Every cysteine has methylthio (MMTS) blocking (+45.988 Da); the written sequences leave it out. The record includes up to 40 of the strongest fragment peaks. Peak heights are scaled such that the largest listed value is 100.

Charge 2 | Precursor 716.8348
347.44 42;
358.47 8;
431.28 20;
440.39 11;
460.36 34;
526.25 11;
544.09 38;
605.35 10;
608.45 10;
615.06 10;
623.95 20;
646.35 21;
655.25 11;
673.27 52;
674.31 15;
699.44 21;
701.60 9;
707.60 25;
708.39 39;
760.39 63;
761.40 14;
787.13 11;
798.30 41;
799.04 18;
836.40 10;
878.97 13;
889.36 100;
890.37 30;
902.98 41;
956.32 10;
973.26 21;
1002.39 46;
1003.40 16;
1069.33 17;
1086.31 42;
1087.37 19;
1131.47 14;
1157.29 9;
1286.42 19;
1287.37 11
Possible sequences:
1. DADELENWIAEK 99%
Modified residues: none; Molecular formula: C62H93N15O24; Error: +2.3 ppm; Intensity explained: 71%; Bond coverage: 10 of 11; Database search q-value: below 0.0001; Protein's organism: Bemisia tabaci; Precursor neutral mass: 1431.655 Da; Residues the ladder does not order: D1-A2
Ion assignments:
y(7) 889.36
y(6) 760.39
b(6) 673.27
y(8) 1002.39
b(9) 1086.31
b(5) 544.09
y(4) 460.36
y(7) isotope 890.37
precursor-H2O++ 707.60
b(8) 973.26
y(5) 646.35
b(4) 431.28
y(10)++ 623.95
b(11) 1286.42
b(9) isotope 1087.37
b(9)-NH3 1069.33
y(8) isotope 1003.40
b(6) isotope 674.31
y(9) 1131.47
y(6) isotope 761.40
b(5)-H2O 526.25
b(6)-H2O 655.25
b(11) isotope 1287.37
b(7) 787.13
b(8)-NH3 956.32
b(10) 1157.29

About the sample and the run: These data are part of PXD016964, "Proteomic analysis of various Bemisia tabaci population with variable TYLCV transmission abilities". Species: Bemisia tabaci. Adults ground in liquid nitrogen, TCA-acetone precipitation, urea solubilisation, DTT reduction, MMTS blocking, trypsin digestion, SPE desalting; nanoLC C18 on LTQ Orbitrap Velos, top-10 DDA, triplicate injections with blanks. Recorded for this sample: material: whole adult insects; medium: cotton seedlings. The protease here was trypsin. Tandem mass spectra were obtained on LTQ Orbitrap Velos. Fragment masses are of low resolution, good to about 0.5 m/z.